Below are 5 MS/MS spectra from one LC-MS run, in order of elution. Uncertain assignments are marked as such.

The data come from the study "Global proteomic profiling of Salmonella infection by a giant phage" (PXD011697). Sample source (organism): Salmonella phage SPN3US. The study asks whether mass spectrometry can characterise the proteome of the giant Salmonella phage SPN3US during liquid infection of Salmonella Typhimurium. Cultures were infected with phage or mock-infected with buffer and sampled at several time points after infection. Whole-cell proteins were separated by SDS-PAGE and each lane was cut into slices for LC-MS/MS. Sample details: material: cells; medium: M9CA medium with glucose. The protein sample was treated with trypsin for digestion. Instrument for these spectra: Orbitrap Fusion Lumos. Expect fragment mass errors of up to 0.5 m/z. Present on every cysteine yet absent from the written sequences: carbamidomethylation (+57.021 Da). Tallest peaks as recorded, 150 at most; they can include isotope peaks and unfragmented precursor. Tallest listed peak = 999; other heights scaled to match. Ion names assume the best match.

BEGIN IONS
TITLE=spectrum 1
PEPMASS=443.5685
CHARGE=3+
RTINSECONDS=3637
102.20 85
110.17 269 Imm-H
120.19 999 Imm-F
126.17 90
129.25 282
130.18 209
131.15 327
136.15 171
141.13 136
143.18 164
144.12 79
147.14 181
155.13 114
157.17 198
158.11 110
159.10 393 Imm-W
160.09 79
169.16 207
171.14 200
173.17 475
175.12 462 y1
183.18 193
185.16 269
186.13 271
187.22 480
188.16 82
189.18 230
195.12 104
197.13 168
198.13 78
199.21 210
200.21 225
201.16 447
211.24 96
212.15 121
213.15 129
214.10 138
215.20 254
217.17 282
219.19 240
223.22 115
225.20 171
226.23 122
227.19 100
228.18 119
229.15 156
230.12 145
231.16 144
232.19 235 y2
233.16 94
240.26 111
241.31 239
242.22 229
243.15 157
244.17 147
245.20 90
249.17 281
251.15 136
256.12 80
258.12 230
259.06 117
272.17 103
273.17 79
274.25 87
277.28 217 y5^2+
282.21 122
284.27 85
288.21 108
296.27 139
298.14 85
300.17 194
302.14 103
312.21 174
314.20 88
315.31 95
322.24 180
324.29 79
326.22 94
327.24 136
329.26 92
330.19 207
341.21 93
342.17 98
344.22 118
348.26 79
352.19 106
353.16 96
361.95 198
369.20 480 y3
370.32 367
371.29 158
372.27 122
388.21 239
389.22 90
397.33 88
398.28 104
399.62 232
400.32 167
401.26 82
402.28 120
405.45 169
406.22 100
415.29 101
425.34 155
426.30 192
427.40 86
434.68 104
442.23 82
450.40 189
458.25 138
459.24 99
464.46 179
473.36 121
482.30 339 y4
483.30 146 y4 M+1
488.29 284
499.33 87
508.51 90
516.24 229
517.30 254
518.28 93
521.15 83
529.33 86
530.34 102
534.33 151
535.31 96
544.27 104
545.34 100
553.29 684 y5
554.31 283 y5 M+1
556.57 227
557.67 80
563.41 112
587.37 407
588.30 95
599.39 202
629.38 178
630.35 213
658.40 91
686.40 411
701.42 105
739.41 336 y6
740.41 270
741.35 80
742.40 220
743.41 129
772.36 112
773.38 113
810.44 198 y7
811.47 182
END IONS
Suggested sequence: LQEFAWALHGR picked at isotope +1
Probability correct: 99%
PTMs: none; Monoisotopic mass: 1326.6833 Da; Protein: Phi92_gp047 (SPN3US_0092, G5DEI5); Protein's organism: Salmonella phage; Neutral mass: 1327.684 Da (M+1 peak)

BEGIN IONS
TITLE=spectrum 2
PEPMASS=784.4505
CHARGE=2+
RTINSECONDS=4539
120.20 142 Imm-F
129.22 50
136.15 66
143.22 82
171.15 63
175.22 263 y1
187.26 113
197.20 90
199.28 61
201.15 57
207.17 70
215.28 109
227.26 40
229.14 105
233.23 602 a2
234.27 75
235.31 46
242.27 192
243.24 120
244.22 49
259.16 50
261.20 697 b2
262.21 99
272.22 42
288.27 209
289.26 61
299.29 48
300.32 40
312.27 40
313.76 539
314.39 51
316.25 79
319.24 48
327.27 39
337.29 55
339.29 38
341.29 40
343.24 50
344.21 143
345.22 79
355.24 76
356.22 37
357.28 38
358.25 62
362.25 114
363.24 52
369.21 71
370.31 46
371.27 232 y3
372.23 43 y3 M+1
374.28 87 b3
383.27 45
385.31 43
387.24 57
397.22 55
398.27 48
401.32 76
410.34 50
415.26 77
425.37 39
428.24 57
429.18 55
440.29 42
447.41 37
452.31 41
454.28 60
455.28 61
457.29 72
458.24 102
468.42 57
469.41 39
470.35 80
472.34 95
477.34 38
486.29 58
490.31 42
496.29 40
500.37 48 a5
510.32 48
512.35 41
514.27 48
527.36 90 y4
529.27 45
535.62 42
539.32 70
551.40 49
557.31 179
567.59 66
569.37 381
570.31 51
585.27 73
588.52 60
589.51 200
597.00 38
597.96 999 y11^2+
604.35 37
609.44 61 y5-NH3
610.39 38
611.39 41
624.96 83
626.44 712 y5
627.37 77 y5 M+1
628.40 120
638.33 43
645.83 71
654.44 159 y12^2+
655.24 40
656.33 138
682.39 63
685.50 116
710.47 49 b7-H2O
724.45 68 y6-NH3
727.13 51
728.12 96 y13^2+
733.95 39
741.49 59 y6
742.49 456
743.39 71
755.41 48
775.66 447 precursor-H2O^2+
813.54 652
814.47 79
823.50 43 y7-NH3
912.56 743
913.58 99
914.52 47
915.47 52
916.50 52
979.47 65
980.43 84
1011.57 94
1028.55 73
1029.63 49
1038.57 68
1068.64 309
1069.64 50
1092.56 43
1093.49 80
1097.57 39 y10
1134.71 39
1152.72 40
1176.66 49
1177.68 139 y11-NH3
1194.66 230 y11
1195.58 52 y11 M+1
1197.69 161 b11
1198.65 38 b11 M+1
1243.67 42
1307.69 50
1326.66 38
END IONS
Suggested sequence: (ac)-AFLPGSLVDVRPVR
Probability correct: 80%
Neutral mass: 1566.886 Da

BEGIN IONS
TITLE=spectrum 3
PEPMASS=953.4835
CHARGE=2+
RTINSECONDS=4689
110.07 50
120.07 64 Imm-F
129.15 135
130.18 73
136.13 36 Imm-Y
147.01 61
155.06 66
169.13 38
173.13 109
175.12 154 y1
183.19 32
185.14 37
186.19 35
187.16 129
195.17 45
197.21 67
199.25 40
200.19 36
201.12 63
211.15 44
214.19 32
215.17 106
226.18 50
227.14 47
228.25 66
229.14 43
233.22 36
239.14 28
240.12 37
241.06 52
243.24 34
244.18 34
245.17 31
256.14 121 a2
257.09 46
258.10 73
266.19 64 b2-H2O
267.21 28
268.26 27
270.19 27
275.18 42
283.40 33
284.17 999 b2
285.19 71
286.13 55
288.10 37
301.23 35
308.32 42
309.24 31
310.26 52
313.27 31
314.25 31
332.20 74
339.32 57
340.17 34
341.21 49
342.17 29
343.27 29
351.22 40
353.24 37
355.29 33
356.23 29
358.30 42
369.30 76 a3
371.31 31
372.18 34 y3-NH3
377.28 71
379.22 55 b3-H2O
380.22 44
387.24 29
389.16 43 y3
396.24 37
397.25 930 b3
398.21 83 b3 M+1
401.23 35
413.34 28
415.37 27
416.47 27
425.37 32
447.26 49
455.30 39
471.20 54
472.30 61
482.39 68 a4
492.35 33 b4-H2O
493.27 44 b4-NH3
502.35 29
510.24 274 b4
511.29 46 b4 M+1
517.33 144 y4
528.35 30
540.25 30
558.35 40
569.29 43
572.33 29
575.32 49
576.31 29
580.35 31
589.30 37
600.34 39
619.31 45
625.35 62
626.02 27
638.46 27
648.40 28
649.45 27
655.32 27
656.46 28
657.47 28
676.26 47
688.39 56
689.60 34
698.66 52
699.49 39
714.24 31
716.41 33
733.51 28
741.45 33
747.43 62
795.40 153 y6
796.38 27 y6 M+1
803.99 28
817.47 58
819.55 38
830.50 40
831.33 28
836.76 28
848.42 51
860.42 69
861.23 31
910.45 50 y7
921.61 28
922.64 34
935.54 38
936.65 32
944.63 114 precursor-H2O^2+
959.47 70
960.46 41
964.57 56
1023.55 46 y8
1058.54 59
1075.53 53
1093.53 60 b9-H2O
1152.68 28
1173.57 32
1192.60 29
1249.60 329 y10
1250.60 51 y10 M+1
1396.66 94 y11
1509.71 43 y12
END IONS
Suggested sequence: (+26)-EQIIFPEIDYDKVDR
Probability correct: 70%
Neutral mass: 1904.952 Da

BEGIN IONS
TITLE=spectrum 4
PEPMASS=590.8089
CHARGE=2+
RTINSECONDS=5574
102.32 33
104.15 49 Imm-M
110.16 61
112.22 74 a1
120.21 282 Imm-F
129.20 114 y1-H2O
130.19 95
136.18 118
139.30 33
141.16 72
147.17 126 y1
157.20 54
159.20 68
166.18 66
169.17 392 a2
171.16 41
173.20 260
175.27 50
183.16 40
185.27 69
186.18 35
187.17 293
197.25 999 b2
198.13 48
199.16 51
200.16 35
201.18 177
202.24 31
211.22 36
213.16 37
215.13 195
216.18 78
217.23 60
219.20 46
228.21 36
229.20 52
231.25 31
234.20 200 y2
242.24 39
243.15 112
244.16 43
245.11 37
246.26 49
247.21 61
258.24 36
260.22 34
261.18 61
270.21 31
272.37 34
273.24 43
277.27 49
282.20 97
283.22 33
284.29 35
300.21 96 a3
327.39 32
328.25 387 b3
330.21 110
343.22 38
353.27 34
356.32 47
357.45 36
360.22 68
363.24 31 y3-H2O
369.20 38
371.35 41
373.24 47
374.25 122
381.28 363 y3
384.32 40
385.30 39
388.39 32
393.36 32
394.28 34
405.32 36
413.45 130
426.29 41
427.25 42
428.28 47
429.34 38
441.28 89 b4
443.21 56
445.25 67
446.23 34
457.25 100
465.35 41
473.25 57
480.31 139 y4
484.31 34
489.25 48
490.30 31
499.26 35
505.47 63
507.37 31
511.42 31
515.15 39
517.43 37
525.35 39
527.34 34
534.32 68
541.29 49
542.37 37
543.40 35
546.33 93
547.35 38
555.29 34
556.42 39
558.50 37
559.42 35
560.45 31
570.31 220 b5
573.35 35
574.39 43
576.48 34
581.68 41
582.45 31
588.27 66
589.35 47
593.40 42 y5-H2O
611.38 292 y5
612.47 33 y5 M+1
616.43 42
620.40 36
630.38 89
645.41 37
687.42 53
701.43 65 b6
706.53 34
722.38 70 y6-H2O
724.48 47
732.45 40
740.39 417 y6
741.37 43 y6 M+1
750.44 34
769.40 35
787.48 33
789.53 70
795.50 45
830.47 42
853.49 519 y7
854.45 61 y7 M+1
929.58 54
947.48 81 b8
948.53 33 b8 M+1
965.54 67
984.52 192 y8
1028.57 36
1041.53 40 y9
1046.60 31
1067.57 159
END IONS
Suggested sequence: (+26)-LGMLEMVFSK
Probability correct: 80%
Neutral mass: 1179.603 Da

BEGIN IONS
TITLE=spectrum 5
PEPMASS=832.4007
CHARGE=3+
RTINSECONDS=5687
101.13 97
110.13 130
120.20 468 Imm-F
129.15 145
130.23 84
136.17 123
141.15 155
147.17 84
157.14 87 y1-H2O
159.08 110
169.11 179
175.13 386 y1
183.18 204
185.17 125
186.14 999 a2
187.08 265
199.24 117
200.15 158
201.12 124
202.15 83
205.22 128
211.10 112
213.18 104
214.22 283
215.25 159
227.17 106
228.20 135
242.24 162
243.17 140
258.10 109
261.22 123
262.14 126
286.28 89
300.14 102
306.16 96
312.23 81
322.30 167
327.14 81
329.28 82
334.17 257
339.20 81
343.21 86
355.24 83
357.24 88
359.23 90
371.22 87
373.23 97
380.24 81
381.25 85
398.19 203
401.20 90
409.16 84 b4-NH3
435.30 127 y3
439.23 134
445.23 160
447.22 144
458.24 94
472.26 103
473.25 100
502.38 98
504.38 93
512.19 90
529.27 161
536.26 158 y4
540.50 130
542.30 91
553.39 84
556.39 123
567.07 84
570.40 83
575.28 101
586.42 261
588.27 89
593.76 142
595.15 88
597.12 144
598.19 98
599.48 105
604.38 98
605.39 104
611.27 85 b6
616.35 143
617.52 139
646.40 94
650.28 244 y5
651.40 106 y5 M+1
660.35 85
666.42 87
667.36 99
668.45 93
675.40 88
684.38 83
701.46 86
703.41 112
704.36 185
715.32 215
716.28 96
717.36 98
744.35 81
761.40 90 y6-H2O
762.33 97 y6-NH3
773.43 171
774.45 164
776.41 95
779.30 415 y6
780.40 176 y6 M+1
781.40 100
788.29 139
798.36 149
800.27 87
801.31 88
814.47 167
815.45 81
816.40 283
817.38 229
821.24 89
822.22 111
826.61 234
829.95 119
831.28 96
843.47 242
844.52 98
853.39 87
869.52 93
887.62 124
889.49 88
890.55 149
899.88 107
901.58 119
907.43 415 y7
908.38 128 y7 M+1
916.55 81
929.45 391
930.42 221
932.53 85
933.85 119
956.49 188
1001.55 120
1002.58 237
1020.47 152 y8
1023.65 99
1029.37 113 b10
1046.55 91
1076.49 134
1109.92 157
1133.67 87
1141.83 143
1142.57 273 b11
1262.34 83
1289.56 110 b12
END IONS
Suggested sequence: NVPN(deam)GQMSSLIFGELQENTLM(ox)R
Probability correct: 60%
Also possible: N(deam)VPNGQMSSLIFGELQENTLM(ox)R, probability 20%; NVPNGQ(deam)MSSLIFGELQENTLM(ox)R, probability 10%
The site of the modification is ambiguous.
Neutral mass: 2494.180 Da